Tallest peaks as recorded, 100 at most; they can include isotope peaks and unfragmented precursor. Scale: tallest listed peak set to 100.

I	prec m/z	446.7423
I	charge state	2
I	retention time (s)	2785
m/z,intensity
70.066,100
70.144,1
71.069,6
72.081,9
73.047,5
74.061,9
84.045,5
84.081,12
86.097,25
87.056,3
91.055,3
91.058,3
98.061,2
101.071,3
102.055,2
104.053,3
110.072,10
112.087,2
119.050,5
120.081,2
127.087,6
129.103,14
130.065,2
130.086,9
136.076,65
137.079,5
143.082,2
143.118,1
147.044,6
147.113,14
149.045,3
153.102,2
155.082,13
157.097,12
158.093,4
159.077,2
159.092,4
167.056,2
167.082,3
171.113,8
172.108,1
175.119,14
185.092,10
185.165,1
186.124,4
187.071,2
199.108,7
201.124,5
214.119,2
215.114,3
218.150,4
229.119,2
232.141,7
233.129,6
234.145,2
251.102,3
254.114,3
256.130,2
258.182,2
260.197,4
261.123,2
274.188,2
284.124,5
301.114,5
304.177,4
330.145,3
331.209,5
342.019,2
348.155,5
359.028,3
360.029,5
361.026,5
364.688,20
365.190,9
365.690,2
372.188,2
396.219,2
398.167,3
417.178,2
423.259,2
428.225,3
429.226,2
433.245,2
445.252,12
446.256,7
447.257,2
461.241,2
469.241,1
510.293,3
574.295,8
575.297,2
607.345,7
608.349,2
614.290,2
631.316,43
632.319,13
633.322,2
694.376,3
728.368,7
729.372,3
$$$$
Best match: TPSPSYLK
Confidence: confident
Chemical formula: C41H65N9O13
Error: -0.2 ppm
Bonds covered: 7 of 7
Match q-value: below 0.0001
Measured neutral mass: 891.470 Da
Annotated peaks: 70.07 = P immonium; 71.07 = P immonium isotope; 74.06 = a1; 84.08 = K-NH3 immonium; 86.10 = L/I immonium; 129.10 = y1-H2O; 130.09 = y1-NH3; 136.08 = Y immonium; 137.08 = Y immonium isotope; 147.11 = y1; 157.10 = int(PS-CO); 167.08 = int(PS-H2O); 171.11 = a2; 185.09 = int(PS); 199.11 = b2; 251.10 = int(SY); 260.20 = y2; 304.18 = y5++; 330.15 = int(PSY-H2O); 348.16 = int(PSY); 396.22 = y7++; 423.26 = y3; 461.24 = int(PSYL); 510.29 = y4; 607.35 = y5; 608.35 = y5 isotope; 694.38 = y6; 728.37 = b7-H2O; 729.37 = b7-H2O isotope

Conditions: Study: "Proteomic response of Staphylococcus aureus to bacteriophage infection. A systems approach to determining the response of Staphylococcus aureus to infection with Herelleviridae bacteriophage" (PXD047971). Sample: Staphylococcus aureus. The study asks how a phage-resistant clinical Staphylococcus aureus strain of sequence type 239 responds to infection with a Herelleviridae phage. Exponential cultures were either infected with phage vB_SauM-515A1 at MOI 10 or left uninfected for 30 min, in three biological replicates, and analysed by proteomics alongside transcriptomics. The sample: strain: SA191REV (sequence type 239); material: cells; medium: LB. Protein cleavage by trypsin. Mass spectrometer used: Q Exactive HF.